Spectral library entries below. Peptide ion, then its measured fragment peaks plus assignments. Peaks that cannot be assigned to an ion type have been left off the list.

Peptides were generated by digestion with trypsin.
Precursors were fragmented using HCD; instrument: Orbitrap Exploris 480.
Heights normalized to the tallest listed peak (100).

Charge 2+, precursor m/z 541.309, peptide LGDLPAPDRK
129.103 14 y1-H2O
130.087 9 y1-NH3
147.114 21 y1
286.141 59 b3
303.215 5 y2
342.197 14 y6++
515.297 16 y4
586.334 7 y5
683.388 100 y6
911.492 4 y8
Posterior probability: 99%

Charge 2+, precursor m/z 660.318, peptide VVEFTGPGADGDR
120.081 9 immonium F
171.150 66 a2
175.120 17 y1
199.146 64 b2
201.123 5 int. VE-CO
229.118 14 int. VE
231.114 8 int. FT-H2O
249.125 9 int. FT
277.117 7 int. EF
328.190 36 b3
344.156 14 y7++
347.171 26 y3
462.192 7 y4
487.721 8 y10-H2O++
533.232 7 y5
552.744 5 y11-NH3++
601.774 5 y12-H2O++
651.319 7 precursor-H2O++
687.308 65 y7
744.331 100 y8
845.380 88 y9
992.450 50 y10
1103.477 13 y11-H2O
1121.492 63 y11
Posterior probability: 99%